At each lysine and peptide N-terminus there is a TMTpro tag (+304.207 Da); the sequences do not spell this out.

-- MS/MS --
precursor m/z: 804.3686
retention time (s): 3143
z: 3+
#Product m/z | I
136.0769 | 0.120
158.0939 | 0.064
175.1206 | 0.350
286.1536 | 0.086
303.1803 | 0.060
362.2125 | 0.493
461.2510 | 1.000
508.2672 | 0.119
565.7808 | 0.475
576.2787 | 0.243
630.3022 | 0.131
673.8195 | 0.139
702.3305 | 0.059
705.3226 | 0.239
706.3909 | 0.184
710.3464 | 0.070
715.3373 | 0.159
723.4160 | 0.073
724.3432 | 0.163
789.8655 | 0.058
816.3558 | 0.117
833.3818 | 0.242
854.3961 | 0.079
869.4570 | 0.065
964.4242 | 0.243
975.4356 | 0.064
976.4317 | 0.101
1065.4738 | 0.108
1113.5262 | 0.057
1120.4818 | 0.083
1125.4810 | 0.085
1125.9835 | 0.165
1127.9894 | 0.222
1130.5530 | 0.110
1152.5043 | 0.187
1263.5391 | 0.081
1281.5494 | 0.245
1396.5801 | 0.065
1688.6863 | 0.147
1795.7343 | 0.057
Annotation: 136.0769 Y immonium, 158.0939 y_1-NH3, 175.1206 y_1, 286.1536 y_2-NH3, 303.1803 y_2, 362.2125 b_3++, 461.2510 y_4, 508.2672 b_5++, 565.7808 b_6++, 576.2787 y_5, 630.3022 b_7++, 673.8195 b_8++, 705.3226 y_6, 706.3909 b_3-NH3, 715.3373 b_9-H2O++, 723.4160 b_3, 724.3432 b_9++, 789.8655 b_10++, 816.3558 y_7-NH3, 833.3818 y_7, 869.4570 b_4-NH3, 964.4242 y_8, 1065.4738 y_9, 1113.5262 b_6-NH3, 1130.5530 b_6, 1152.5043 y_10, 1263.5391 y_11-H2O, 1281.5494 y_11, 1396.5801 y_12, 1688.6863 y_14
Putative peptide: RFDYEDESTMQEDGTQR
Chance of being right: 99%
PTMs: only the fixed ones; Theoretical neutral mass: 2410.0668 Da; Precursor mass error: +7.1 ppm; Matched intensity: 86%; Bonds covered: 12 of 16; Order taken from the database: R1-D3, Y4-E5, G14-T15

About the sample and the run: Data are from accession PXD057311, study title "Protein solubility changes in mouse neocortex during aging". Organism(s): Mus musculus. Conditions of this sample: run type: fraction series; material: neocortex; fraction: basic pH fraction 30. Digest: trypsin. Acquisition details: instrument Orbitrap Exploris 480, fragmentation HCD.